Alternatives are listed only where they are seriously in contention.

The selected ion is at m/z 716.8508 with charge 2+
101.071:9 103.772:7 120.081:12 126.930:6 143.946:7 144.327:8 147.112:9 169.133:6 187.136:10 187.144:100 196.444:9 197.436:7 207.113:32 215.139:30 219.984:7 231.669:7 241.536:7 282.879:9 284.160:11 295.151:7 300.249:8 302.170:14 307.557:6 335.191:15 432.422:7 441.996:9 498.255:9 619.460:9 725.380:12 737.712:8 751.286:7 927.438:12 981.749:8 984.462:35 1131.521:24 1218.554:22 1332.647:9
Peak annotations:
imm. F 120.081
y1 147.112
a2 187.144
b2 215.139
b3-H2O 284.160
b3 302.170
y3 335.191
y4 498.255
y6 725.380
y8 927.438
y9 984.462
y10 1131.521
y11 1218.554
Candidate sequences:
1. TLSFGSDLNYSTK | very high
Molecular formula: C63H97N15O23
Precursor error: -0.8 ppm
Intensity explained: 59%
Cleavages seen: 8 of 12
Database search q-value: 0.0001
Protein match: Eukaryotic translation initiation factor 3 subunit A (EIF3A, A0A671XTV4)

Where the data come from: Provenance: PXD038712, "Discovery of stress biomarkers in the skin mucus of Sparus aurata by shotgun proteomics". Sample: Sparus aurata. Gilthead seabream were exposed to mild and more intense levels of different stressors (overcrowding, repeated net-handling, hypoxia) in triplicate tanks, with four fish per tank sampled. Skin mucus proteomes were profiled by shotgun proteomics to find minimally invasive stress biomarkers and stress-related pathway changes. Sample details: material: skin mucus; treatment: hypoxia. The protease here was trypsin. Instrument: Q Exactive.